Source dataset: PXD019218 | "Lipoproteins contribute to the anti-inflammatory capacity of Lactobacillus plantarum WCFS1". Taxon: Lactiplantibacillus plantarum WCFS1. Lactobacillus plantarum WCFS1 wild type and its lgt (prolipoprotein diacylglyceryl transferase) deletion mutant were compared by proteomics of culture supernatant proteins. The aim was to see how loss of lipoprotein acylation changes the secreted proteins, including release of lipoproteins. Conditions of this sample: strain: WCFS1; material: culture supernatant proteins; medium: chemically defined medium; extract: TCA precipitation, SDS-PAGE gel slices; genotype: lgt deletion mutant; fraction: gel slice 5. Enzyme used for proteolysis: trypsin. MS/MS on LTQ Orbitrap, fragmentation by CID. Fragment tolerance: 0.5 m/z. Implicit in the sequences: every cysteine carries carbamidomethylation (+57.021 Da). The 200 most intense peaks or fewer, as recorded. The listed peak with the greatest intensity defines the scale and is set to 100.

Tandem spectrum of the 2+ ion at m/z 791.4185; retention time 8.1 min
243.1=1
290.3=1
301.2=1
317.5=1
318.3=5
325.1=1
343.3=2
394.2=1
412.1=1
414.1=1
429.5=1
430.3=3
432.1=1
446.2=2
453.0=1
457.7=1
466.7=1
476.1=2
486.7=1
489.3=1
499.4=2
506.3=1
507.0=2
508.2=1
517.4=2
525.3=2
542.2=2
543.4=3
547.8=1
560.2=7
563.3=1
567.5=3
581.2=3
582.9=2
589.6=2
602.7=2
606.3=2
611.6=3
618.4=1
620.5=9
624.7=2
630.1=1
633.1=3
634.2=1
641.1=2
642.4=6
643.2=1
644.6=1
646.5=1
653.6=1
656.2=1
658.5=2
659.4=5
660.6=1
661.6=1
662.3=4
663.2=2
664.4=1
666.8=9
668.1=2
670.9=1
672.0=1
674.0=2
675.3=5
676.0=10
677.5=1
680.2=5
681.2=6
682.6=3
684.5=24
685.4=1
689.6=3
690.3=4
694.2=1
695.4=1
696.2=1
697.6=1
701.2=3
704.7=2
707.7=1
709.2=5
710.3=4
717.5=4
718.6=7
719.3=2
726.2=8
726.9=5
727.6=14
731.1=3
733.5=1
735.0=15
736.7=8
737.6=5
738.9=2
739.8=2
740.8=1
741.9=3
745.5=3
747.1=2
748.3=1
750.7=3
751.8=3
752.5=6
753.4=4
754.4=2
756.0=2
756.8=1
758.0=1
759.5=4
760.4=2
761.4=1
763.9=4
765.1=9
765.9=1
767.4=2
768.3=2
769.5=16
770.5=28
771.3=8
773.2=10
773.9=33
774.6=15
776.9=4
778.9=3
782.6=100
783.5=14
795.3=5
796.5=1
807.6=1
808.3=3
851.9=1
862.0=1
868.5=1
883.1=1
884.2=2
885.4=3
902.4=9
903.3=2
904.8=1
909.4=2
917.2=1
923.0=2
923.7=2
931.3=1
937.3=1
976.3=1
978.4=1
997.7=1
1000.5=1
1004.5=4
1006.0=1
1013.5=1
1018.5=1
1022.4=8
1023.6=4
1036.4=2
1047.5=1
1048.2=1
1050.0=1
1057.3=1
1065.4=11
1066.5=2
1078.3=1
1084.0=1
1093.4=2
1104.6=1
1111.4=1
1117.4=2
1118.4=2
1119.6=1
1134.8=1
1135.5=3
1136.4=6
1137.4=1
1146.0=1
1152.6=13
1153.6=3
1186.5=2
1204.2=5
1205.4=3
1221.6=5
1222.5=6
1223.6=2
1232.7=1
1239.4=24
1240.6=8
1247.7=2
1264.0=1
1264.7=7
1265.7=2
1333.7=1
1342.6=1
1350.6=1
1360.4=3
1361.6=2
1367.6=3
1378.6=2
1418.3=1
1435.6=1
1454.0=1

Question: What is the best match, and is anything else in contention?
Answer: ITKSSYDQVNKNGK (0.99)

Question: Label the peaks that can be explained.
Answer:
782.6  p-H2O^2
770.5  y7-NH3
1239.4  y11
684.5  y12^2
735.0  y13^2
1152.6  y10
1065.4  y9
620.5  y11^2
902.4  y8
1240.6  y11 M+1
1022.4  b9
771.3  y7-NH3 M+1
560.2  y5
1264.7  b11
1136.4  b10
1222.5  y11-NH3
659.4  y6
795.3  b7
318.3  y3
680.2  b6
1004.5  b9-H2O
662.3  b6-H2O
1023.6  b9 M+1
1367.6  y12
430.3  b4
885.4  y8-NH3
1135.5  y10-NH3
1153.6  y10 M+1
1066.5  y9 M+1
1118.4  b10-H2O
446.2  y4
1223.6  y11-NH3 M+1
903.3  y8 M+1
1265.7  b11 M+1
663.2  b6-H2O M+1
660.6  y6 M+1
1137.4  b10 M+1
1119.6  b10-H2O M+1
796.5  b7 M+1